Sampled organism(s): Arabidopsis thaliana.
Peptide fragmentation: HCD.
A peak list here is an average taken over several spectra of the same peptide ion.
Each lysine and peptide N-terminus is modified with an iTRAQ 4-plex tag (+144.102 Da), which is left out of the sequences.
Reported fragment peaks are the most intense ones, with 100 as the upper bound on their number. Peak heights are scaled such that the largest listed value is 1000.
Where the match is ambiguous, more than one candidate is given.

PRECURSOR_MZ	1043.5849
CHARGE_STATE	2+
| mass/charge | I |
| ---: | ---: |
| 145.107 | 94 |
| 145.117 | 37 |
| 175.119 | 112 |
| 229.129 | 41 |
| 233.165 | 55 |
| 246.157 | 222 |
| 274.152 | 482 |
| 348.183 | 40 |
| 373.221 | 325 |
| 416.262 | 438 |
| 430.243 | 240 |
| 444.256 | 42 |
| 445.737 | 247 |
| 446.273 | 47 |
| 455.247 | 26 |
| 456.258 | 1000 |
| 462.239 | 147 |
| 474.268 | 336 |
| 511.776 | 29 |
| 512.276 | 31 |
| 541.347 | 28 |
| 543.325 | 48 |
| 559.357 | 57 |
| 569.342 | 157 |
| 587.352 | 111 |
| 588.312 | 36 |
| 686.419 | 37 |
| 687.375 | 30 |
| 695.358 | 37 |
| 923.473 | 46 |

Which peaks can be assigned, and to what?
175.119 y1 | 246.157 y2 | 416.262 y4 | 588.312 y6 | 687.375 y7 | 274.152 b1 | 373.221 b2 | 474.268 b3 | 587.352 b4 | 686.419 b5 | 229.129 y2-NH3 | 456.258 b3-H2O | 569.342 b4-H2O | 446.273 a3 | 559.357 a4 | 145.107 intact tag

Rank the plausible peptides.
EVTIVNTGTVLQVGDGIAR
Est. probability: 99%
Next best: none